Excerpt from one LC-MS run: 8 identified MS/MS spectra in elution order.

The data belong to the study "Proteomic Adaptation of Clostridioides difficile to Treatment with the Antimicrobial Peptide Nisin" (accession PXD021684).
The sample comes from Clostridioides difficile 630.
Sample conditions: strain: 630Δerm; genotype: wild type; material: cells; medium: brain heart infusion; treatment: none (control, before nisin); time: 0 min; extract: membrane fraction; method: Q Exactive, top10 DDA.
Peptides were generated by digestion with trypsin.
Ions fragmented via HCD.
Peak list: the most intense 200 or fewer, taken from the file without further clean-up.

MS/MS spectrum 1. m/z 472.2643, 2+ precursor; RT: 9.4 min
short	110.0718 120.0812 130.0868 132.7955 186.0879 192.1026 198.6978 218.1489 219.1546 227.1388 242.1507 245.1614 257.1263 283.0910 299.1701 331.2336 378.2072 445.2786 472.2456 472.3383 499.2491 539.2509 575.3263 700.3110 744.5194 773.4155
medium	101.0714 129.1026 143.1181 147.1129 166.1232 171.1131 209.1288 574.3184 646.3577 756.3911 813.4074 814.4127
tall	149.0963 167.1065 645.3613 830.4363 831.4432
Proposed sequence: IGQAENLAK (very high)
Marked peaks: 101.0714 [imm(Q)], 129.1026 [y1-18], 130.0868 [y1-17], 143.1181 [a2], 147.1129 [y1], 171.1131 [b2], 186.0879 [internal GQ], 218.1489 [y2], 257.1263 [internal GQA], 299.1701 [b3], 331.2336 [y3], 378.2072 [y7-18^2], 445.2786 [y4], 499.2491 [b5], 574.3184 [y5], 575.3263 [y5 13C], 645.3613 [y6], 756.3911 [y7-17], 773.4155 [y7], 813.4074 [y8-17], 814.4127 [y8-17 13C], 830.4363 [y8], 831.4432 [y8 13C]

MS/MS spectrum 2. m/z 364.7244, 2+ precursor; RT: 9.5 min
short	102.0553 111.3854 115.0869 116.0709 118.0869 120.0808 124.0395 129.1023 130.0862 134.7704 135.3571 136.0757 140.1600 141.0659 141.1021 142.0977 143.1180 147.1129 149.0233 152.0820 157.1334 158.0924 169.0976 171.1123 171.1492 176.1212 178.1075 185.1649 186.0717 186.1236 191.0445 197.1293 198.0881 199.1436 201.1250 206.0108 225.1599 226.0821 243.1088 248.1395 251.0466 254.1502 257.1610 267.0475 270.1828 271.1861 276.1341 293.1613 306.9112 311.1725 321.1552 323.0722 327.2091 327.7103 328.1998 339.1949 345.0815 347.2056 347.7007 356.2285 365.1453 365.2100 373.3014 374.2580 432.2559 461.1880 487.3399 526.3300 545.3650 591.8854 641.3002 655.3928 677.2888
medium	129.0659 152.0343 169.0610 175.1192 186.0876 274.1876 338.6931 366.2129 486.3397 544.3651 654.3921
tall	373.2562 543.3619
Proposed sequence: GQGIVVR (very high)
Marked peaks: 143.1180 [internal GI-28], 158.0924 [a2], 169.0610 [b2-17], 171.1123 [internal GI], 171.1492 [internal VV-28], 175.1192 [y1], 176.1212 [y1 13C], 186.0876 [b2], 199.1436 [internal VV], 226.0821 [b3-17], 243.1088 [b3], 257.1610 [y2-17], 270.1828 [internal GIV], 271.1861 [internal GIV 13C], 274.1876 [y2], 356.2285 [y3-17], 373.2562 [y3], 374.2580 [y3 13C], 486.3397 [y4], 487.3399 [y4 13C], 526.3300 [y5-17], 543.3619 [y5], 544.3651 [y5 13C], 545.3650 [y5 13C2], 654.3921 [y6-17], 655.3928 [y6-17 13C]

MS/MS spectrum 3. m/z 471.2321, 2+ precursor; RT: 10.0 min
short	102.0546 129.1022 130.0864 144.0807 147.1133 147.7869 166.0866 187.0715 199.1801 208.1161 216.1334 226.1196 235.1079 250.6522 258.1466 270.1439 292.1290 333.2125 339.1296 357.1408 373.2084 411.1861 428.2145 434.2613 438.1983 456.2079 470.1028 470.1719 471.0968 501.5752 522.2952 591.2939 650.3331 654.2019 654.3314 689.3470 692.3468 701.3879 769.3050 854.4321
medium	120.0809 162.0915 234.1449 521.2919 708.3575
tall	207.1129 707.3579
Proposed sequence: SFGESTVSK (very high)
Marked peaks: 102.0546 [imm(E)], 120.0809 [imm(F)], 129.1022 [y1-18], 130.0864 [y1-17], 147.1133 [y1], 187.0715 [internal GE], 207.1129 [a2], 208.1161 [a2 13C], 216.1334 [y2-18], 234.1449 [y2], 235.1079 [b2], 292.1290 [b3], 333.2125 [y3], 434.2613 [y4], 521.2919 [y5], 522.2952 [y5 13C], 650.3331 [y6], 689.3470 [y7-18], 707.3579 [y7], 708.3575 [y7 13C], 854.4321 [y8]

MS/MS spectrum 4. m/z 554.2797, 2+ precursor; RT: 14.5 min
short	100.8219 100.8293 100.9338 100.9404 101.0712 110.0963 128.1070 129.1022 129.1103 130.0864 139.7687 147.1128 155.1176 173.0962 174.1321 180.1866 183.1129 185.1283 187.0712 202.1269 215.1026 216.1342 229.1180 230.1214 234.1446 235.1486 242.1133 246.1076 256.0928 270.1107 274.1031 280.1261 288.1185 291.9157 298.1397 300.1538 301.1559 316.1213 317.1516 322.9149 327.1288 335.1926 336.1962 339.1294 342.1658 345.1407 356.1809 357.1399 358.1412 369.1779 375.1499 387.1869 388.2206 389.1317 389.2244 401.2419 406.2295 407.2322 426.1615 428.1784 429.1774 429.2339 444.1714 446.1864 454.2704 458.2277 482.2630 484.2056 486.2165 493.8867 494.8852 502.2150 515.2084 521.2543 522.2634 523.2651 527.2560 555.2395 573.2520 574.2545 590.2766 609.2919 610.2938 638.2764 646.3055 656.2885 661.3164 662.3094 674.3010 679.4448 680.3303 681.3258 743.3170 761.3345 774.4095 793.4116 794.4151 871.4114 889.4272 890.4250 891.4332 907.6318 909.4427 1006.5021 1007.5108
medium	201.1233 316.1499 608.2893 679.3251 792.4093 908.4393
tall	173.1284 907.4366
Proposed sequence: TVDLASDATSK (very high)
Marked peaks: 129.1022 [y1-18], 130.0864 [y1-17], 147.1128 [y1], 173.1284 [a2], 174.1321 [a2 13C], 183.1129 [b2-18], 185.1283 [internal LA], 187.0712 [internal DA], 201.1233 [b2], 202.1269 [b2 13C], 215.1026 [internal VD], 216.1342 [y2-18], 229.1180 [internal DL], 230.1214 [internal DL 13C], 234.1446 [y2], 235.1486 [y2 13C], 256.0928 [internal ASD-18], 270.1107 [internal DAT-18], 274.1031 [internal ASD], 288.1185 [internal DAT], 298.1397 [b3-18], 300.1538 [internal DLA], 301.1559 [internal DLA 13C], 316.1499 [b3], 317.1516 [b3 13C], 335.1926 [y3], 336.1962 [y3 13C], 345.1407 [internal ASDA], 375.1499 [internal SDAT], 387.1869 [internal DLAS], 388.2206 [y4-18], 389.2244 [y4-18 13C], 401.2419 [a4], 406.2295 [y4], 407.2322 [y4 13C], 429.2339 [b4], 482.2630 [b5-18], 521.2543 [y5], 590.2766 [y6-18], 608.2893 [y6], 609.2919 [y6 13C], 610.2938 [y6 13C2], 661.3164 [y7-18], 679.3251 [y7], 680.3303 [y7 13C], 792.4093 [y8], 793.4116 [y8 13C], 794.4151 [y8 13C2], 889.4272 [y9-18], 890.4250 [y9-18 13C], 891.4332 [y9-18 13C2], 907.4366 [y9], 908.4393 [y9 13C], 909.4427 [y9 13C2], 1006.5021 [y10], 1007.5108 [y10 13C]

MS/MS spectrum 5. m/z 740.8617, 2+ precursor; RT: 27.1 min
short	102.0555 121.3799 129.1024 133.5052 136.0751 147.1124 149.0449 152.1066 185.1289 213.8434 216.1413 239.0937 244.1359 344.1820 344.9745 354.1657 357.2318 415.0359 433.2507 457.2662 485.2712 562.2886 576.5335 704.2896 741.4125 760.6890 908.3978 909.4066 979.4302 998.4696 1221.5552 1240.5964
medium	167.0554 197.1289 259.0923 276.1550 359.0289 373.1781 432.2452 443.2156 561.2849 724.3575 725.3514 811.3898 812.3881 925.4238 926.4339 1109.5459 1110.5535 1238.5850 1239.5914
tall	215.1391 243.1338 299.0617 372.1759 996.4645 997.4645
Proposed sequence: LEEIANSYEGVEK (very high)
Marked peaks: 102.0555 [imm(E)], 129.1024 [y1-18], 136.0751 [imm(Y)], 147.1124 [y1], 185.1289 [internal IA], 215.1391 [a2], 216.1413 [a2 13C], 243.1338 [b2], 244.1359 [b2 13C], 259.0923 [internal EE], 276.1550 [y2], 344.1820 [a3], 354.1657 [b3-18], 372.1759 [b3], 373.1781 [b3 13C], 432.2452 [y4], 433.2507 [y4 13C], 443.2156 [internal EEIA], 561.2849 [y5], 562.2886 [y5 13C], 811.3898 [y7], 812.3881 [y7 13C], 908.3978 [y8-17], 925.4238 [y8], 926.4339 [y8 13C], 979.4302 [y9-17], 996.4645 [y9], 997.4645 [y9 13C], 998.4696 [y9 13C2], 1109.5459 [y10], 1110.5535 [y10 13C], 1221.5552 [y11-17], 1238.5850 [y11], 1239.5914 [y11 13C], 1240.5964 [y11 13C2]

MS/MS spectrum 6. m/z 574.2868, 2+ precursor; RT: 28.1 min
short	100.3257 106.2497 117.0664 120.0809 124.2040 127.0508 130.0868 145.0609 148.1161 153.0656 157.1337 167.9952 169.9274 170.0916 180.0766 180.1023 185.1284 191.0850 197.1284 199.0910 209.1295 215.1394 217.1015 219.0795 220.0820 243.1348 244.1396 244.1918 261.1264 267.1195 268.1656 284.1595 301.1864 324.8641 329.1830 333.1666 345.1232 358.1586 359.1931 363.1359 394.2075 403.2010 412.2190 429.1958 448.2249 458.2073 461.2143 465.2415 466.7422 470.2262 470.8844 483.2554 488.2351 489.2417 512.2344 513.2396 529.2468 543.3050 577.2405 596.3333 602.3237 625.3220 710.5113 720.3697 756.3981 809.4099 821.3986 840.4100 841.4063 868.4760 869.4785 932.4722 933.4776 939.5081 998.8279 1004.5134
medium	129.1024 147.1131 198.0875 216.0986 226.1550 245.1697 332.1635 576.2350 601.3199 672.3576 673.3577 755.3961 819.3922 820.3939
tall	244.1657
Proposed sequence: GSALM(ox)ALEDPK (very high)
Marked peaks: 117.0664 [a2], 127.0508 [b2-18], 129.1024 [y1-18], 130.0868 [y1-17], 145.0609 [b2], 147.1131 [y1], 148.1161 [y1 13C], 157.1337 [internal AL-28], 185.1284 [internal AL], 191.0850 [internal M(ox)A-28], 198.0875 [b3-18], 199.0910 [b3-18 13C], 215.1394 [internal LE-28], 216.0986 [b3], 217.1015 [b3 13C], 219.0795 [internal M(ox)A], 220.0820 [internal M(ox)A 13C], 226.1550 [y2-18], 243.1348 [internal LE], 244.1657 [y2], 245.1697 [y2 13C], 261.1264 [internal LM(ox)], 301.1864 [a4], 329.1830 [b4], 332.1635 [internal ALM(ox)], 333.1666 [internal ALM(ox) 13C], 358.1586 [internal LED], 359.1931 [y3], 403.2010 [internal ALM(ox)A], 412.2190 [b5-64], 429.1958 [internal ALED], 458.2073 [b5-18], 466.7422 [y8^2], 470.2262 [y4-18], 483.2554 [b6-64], 488.2351 [y4], 489.2417 [y4 13C], 529.2468 [b6-18], 601.3199 [y5], 602.3237 [y5 13C], 672.3576 [y6], 673.3577 [y6 13C], 755.3961 [y7-64], 756.3981 [y7-64 13C], 819.3922 [y7], 820.3939 [y7 13C], 821.3986 [y7 13C2], 840.4100 [b9-64], 868.4760 [y8-64], 869.4785 [y8-64 13C], 932.4722 [y8], 933.4776 [y8 13C]

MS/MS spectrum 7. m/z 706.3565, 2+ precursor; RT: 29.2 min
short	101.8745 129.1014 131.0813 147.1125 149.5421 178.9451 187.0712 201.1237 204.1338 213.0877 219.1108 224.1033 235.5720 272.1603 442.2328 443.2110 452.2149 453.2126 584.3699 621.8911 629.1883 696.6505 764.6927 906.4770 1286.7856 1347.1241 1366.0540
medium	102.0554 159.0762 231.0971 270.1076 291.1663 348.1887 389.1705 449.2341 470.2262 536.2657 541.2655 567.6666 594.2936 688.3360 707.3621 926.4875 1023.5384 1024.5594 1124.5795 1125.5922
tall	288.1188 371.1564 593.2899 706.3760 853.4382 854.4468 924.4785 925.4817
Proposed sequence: TGETVAFIGSTGSGK (very high)
Marked peaks: 102.0554 [imm(E)], 129.1014 [y1-18], 131.0813 [a2], 147.1125 [y1], 159.0762 [b2], 187.0712 [internal GE], 201.1237 [internal TV], 204.1338 [y2], 213.0877 [internal ET-18], 219.1108 [internal AF], 231.0971 [internal ET], 270.1076 [b3-18], 272.1603 [internal TVA], 288.1188 [b3], 291.1663 [y3], 348.1887 [y4], 371.1564 [b4-18], 389.1705 [b4], 449.2341 [y5], 470.2262 [b5-18], 536.2657 [y6], 541.2655 [b6-18], 593.2899 [y7], 594.2936 [y7 13C], 688.3360 [b7-18], 853.4382 [y9], 854.4468 [y9 13C], 924.4785 [y10], 925.4817 [y10 13C], 926.4875 [y10 13C2], 1023.5384 [y11]

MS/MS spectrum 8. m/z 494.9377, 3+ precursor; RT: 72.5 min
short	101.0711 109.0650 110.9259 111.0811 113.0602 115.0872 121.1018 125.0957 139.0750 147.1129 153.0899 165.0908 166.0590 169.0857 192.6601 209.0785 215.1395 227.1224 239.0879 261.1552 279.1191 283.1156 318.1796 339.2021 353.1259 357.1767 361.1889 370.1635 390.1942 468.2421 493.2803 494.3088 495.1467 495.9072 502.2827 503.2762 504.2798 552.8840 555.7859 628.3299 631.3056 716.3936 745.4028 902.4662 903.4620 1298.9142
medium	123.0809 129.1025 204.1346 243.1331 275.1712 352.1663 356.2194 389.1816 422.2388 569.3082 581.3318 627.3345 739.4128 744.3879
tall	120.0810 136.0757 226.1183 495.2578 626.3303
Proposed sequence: IELPQYLGFFAGK (very high)
Marked peaks: 101.0711 [imm(Q)], 120.0810 [imm(F)], 129.1025 [y1-18], 136.0757 [imm(Y)], 147.1129 [y1], 204.1346 [y2], 215.1395 [a2], 226.1183 [internal PQ], 227.1224 [internal PQ 13C], 243.1331 [b2], 275.1712 [y3], 318.1796 [internal LGF], 339.2021 [internal LPQ], 352.1663 [internal GFF], 356.2194 [b3], 389.1816 [internal PQY], 422.2388 [y4], 468.2421 [internal ELPQ], 555.7859 [y10-17^2], 569.3082 [y5], 581.3318 [b5], 626.3303 [y6], 627.3345 [y6 13C], 716.3936 [a6], 739.4128 [y7], 744.3879 [b6], 902.4662 [y8], 903.4620 [y8 13C]